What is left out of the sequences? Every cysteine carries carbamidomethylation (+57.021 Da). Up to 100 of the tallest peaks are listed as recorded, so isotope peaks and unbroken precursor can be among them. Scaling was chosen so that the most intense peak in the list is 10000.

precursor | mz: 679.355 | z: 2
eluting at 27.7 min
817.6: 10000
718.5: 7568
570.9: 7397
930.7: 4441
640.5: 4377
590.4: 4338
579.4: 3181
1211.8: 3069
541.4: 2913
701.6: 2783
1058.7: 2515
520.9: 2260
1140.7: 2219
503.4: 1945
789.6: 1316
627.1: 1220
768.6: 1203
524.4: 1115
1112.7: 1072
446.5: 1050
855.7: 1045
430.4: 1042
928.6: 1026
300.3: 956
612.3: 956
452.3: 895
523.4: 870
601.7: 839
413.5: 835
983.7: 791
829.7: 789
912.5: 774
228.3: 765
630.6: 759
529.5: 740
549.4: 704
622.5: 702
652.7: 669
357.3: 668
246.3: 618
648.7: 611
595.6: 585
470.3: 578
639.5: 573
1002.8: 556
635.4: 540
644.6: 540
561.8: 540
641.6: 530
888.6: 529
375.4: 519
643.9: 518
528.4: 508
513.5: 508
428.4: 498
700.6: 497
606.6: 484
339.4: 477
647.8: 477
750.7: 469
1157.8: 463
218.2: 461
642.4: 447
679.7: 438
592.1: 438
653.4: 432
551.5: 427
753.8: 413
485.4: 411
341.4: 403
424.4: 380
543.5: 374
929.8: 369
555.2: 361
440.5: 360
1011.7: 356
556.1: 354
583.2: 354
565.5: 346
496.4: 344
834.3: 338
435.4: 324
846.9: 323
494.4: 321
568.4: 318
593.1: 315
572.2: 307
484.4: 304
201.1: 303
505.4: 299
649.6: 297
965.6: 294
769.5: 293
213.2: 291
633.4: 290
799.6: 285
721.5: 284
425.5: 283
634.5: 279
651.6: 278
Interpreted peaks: 817.6 = y8; 718.5 = y7; 930.7 = y9; 640.5 = b6; 590.4 = y6; 579.4 = y11^2+; 1211.8 = b12; 541.4 = b5; 1058.7 = y10; 503.4 = y5; 768.6 = b7; 524.4 = b5-NH3; 1112.7 = b11; 446.5 = y4; 855.7 = b8; 300.3 = b3; 523.4 = b5-H2O; 983.7 = b10; 228.3 = y2-H2O; 622.5 = b6-H2O; 357.3 = y3-H2O; 246.3 = y2; 641.6 = b6 iso1; 375.4 = y3; 513.5 = a5; 1157.8 = y11; 485.4 = y5-H2O; 965.6 = b10-H2O; 769.5 = b7 iso1; 799.6 = y8-H2O
Possible identities: {"AEVQLVQSGAEVK": 0.99}
Mods: none | Matched intensity: 55% | Bond coverage: 11 of 12 | Precursor neutral mass: 1356.695 Da | Peptide ends: one end was not made by the enzyme

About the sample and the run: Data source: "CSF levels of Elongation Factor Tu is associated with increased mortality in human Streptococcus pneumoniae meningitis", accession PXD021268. The sample was taken from Homo sapiens. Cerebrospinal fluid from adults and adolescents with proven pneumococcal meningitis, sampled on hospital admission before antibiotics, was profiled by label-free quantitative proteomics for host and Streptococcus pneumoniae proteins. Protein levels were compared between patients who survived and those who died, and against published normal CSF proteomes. Sample conditions: material: cerebrospinal fluid; clinical group: pneumococcal meningitis; time: hospital admission, before antibiotics. The digest was prepared with trypsin. Instrument = LTQ Orbitrap; fragmentation = CID. Fragment tolerance: 0.5 m/z.